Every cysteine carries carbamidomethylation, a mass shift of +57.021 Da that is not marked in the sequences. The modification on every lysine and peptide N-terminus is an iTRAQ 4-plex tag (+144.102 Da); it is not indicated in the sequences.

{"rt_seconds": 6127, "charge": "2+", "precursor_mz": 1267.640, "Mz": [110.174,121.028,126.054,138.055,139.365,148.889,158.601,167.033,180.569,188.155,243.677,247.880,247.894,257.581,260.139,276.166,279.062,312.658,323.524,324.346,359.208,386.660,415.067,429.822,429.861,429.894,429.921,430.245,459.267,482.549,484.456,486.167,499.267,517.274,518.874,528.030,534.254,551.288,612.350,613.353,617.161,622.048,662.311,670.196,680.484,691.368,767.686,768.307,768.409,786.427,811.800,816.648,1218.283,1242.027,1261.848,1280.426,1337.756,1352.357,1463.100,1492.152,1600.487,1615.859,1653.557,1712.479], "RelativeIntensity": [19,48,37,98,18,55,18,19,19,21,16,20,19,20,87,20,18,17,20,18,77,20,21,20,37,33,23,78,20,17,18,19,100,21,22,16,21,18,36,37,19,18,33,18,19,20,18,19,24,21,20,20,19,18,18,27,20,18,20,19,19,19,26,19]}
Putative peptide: DVASLSSQLQDTQELLQEETR, 0.90
Molecular formula: C102[13C]3H176N29[15N]O42; Matched intensity: 28%; Bond coverage: 7 of 20; From protein: Myosin-11 (MYH11, P35749); Residues: 1309-1329; Taxon: Homo sapiens; Neutral mass: 2533.265 Da
What each peak is: b1 260.139 | y2 276.166 | b2 359.208 | b3 430.245 | b4-H2O 499.267 | b4 517.274 | y4 534.254 | b5-H2O 612.350 | y5 662.311 | b7-H2O 786.427

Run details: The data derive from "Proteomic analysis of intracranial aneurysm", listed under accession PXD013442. Species sampled: Homo sapiens. Experimental condition: material: brain vessel tissue; groups in itraq mix: control and three intracranial aneurysm subgroups (pooled). Peptides were produced with trypsin as the protease. Recorded with HCD fragmentation (instrument: LTQ Orbitrap).